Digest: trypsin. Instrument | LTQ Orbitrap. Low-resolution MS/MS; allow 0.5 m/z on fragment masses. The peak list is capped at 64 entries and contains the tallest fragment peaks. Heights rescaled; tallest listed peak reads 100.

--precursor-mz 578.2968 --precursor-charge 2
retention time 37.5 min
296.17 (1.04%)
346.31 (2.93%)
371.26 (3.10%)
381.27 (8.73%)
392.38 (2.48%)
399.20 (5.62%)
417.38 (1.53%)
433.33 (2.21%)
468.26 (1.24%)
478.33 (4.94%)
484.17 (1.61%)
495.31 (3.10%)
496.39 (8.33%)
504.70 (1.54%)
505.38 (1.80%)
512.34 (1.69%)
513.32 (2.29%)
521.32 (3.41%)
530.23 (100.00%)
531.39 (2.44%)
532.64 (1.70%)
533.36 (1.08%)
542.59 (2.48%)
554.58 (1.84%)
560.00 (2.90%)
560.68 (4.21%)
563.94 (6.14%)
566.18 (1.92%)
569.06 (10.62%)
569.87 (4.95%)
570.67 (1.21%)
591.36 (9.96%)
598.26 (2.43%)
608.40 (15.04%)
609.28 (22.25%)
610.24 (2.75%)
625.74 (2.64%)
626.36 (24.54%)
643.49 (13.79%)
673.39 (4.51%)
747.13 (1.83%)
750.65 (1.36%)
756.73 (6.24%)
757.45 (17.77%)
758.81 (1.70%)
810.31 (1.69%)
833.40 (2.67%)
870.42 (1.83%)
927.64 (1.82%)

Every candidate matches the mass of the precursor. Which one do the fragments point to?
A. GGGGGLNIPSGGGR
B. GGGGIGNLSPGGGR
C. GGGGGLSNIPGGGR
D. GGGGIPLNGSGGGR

(A)

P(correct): 0.99
Peak labels:
| m/z | ion |
|---|---|
| 346.31 | y4 |
| 371.26 | a6 |
| 381.27 | b6-H2O |
| 399.20 | b6 |
| 433.33 | y5 |
| 495.31 | b7-H2O |
| 496.39 | b7-NH3 |
| 521.32 | y12^2 |
| 530.23 | y6 |
| 531.39 | y6+i |
| 569.06 | p-H2O^2 |
| 608.40 | b8-H2O |
| 609.28 | b8-NH3 |
| 610.24 | b8-NH3+i |
| 626.36 | b8 |
| 643.49 | y7 |
| 757.45 | y8 |